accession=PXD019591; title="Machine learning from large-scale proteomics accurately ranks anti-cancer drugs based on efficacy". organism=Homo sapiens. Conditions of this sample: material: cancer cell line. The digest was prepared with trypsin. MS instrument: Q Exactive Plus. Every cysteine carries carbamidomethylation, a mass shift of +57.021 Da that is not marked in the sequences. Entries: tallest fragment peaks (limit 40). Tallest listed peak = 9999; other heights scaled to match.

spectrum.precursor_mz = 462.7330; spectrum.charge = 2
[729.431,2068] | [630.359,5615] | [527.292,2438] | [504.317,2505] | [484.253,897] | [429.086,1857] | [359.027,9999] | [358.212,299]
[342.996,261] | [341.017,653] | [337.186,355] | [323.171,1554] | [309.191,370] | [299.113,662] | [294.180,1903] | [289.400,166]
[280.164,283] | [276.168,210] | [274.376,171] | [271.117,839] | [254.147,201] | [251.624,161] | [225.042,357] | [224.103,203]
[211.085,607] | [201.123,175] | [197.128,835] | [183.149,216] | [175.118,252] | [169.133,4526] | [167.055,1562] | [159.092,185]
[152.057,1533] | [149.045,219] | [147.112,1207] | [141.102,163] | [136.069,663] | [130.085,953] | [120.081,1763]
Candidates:
#1 PVGS[+79.9663]PLFK: 0.99
Modified residues: phosphorylation on S4
Elemental formula: C41H66N9O13P
Calculated monoisotopic mass: 923.4518 Da
Precursor mass error: -0.3 ppm
Intensity explained: 48%
Cleavages seen: 5 of 7
Taxon: Homo sapiens
Interpreted peaks: 147.112 y1 | 294.180 y2 | 504.317 y4 | 197.128 b2 | 254.147 b3 | 130.085 y1-NH3 | 276.168 y2-H2O | 630.359 y6-H3PO4 | 729.431 y7-H3PO4 | 323.171 b4-H3PO4 | 169.133 a2 | 358.212 int(PLF) | 120.081 immonium F